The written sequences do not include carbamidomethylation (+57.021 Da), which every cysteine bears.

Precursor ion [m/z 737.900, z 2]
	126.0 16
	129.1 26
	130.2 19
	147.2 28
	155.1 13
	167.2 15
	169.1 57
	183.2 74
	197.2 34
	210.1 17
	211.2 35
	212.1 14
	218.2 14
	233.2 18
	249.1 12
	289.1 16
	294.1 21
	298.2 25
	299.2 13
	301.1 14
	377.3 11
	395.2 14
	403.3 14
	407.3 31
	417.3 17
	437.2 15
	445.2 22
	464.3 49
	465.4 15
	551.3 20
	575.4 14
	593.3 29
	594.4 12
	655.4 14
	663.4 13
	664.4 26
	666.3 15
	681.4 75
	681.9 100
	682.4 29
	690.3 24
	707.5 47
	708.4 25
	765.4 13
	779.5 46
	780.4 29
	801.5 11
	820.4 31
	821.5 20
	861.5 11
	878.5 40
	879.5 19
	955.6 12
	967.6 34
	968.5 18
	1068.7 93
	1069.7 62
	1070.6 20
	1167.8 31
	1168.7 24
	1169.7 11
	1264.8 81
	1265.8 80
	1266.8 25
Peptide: IPPVTFINEGPYK
Probability correct: 0.99
Formula: C71H107N15O19
Bond coverage: 11 of 12
Order not shown by the fragments: P11-Y12
Annotated peaks: y1-H2O (129.1); y1 (147.2); a2 (183.2); b2 (211.2); y3 (407.3); y4 (464.3); y4 13C (465.4); y5-H2O or y10-H2O++ (575.4); y5 (593.3); y5 13C (594.4); b6 (655.4); y12++ (681.4); y6 (707.5); y6 13C (708.4); y7 (820.4); y7 13C (821.5); y8 (967.6); y8 13C (968.5); y9 (1068.7); y9 13C (1069.7); y10 (1167.8); y10 13C (1168.7); y11 (1264.8); y11 13C (1265.8)

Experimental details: The sample was digested using trypsin. These are HCD spectra. MS2 resolution: low (0.5 m/z tolerance).